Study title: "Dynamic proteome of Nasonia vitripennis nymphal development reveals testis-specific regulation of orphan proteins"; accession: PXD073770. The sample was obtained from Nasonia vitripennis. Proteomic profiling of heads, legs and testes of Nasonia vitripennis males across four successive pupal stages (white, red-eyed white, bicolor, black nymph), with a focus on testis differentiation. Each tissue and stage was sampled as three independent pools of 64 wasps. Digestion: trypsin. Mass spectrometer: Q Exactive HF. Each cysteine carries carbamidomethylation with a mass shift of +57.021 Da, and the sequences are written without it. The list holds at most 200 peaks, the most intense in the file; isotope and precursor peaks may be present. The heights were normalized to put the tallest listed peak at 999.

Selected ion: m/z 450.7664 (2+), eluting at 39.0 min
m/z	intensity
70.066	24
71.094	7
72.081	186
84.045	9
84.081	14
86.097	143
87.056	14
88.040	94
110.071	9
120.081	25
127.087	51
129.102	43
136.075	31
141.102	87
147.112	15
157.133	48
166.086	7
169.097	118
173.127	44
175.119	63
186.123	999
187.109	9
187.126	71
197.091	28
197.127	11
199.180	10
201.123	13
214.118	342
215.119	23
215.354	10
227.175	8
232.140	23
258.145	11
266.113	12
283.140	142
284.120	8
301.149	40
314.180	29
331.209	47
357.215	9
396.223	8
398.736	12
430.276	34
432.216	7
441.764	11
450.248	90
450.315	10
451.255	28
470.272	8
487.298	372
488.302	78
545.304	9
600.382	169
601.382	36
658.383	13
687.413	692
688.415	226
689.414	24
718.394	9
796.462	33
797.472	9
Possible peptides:
* NVSIGVVGR (confidence 0.99)
Modifications: none
Formula: C38H69N13O12
Calculated mass: 899.5189 Da
Matched intensity: 84%
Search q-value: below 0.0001
Protein: Proteasome subunit alpha type (100118637, A0A7M7GCB5)
Taxon: Nasonia vitripennis
Peak annotations: y1 = 175.119; y2 = 232.140; y3 = 331.209; y4 = 430.276; y5 = 487.298; y6 = 600.382; y7 = 687.413; b2 = 214.118; b3 = 301.149; y3-NH3 = 314.180; y5-NH3 = 470.272; b2-NH3 = 197.091; b3-H2O = 283.140; b3-NH3 = 284.120; b4-H2O = 396.223; a1 = 87.056; a2 = 186.123; p-H2O(2+) = 441.764; internal VS-H2O = 169.097; internal SI-CO = 173.127; internal VS = 187.109; internal SI = 201.123; internal SIG = 258.145; internal VSIG = 357.215; V immonium = 72.081; L/I immonium = 86.097; a2 13C = 187.126; y5 13C = 488.302; y6 13C = 601.382; y7 13C = 688.415; y7 13C2 = 689.414